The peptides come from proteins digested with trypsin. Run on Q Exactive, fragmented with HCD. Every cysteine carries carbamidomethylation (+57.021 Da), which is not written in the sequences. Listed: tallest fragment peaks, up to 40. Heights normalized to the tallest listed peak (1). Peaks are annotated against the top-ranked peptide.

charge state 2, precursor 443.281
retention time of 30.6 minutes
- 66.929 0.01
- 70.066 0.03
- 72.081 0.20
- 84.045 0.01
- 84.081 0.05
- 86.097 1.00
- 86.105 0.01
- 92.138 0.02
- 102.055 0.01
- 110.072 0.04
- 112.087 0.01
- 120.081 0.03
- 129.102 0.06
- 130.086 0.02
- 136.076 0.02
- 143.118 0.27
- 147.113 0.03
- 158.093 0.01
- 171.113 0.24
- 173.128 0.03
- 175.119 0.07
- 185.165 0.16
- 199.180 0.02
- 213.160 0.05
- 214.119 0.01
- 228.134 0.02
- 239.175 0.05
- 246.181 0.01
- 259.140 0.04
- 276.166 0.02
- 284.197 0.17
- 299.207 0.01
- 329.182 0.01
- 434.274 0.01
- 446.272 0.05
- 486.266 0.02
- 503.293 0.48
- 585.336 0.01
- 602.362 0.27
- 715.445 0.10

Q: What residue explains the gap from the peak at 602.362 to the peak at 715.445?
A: Spacing 113.083 -> leucine or isoleucine (L/I), residue mass 113.084.

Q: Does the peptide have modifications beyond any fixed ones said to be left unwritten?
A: No, none to report.

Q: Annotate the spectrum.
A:
- y1+, 175.119
- y2+, 276.166
- y4+, 446.272
- y5+, 503.293
- y6+, 602.362
- y7+, 715.445
- b2+, 171.113
- b3+, 284.197
- y1-NH3+, 158.093
- y2-NH3+, 259.140
- y5-NH3+, 486.266
- y6-NH3+, 585.336
- a2+, 143.118
- precursor-H2O++, 434.274
- internal LV-CO, 185.165
- internal LV, 213.160
- internal VGG, 214.119
- internal GGI, 228.134
- internal GGIT, 329.182
- immonium V, 72.081
- immonium L/I, 86.097
- immonium R-NH3, 112.087

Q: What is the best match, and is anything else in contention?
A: GLLVGGITR
Estimated probability: 99%
Other possibilities: nothing close

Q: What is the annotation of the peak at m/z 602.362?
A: Peak m/z 602.362 -> y6+: the last 6 residues (VGGITR), charge 1+.